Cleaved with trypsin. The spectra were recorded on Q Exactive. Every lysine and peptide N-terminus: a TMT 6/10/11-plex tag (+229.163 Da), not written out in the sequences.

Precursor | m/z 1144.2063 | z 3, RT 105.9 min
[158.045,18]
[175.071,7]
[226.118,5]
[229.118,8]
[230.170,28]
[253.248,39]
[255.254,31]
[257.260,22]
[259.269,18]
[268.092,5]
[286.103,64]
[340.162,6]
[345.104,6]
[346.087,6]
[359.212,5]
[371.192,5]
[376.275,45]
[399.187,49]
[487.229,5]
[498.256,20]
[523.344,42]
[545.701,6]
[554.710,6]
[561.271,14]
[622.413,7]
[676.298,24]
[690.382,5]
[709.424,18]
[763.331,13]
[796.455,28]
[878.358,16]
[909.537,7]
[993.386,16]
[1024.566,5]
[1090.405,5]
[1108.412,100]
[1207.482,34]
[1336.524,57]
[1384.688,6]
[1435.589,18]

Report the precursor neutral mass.
That works out to 3429.597 Da: (m/z − 1.00728) × 3.

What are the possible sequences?
ESDDSDDDVEVILGGIASMNDDISWFK [0.90]

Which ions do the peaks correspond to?
| m/z | ion |
|---|---|
| 376.275 | y(1) |
| 523.344 | y(2) |
| 709.424 | y(3) |
| 796.455 | y(4) |
| 909.537 | y(5) |
| 1024.566 | y(6) |
| 1384.688 | y(9) |
| 359.212 | b(1) |
| 561.271 | b(3) |
| 676.298 | b(4) |
| 763.331 | b(5) |
| 878.358 | b(6) |
| 993.386 | b(7) |
| 1108.412 | b(8) |
| 1207.482 | b(9) |
| 1336.524 | b(10) |
| 1435.589 | b(11) |
| 1090.405 | b(8)-H2O |
| 229.118 | int. VE |
| 345.104 | int. NDD |
| 346.087 | int. DDD |
| 230.170 | whole tag |

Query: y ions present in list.
y1, y2, y3, y4, y5, y6 and y9.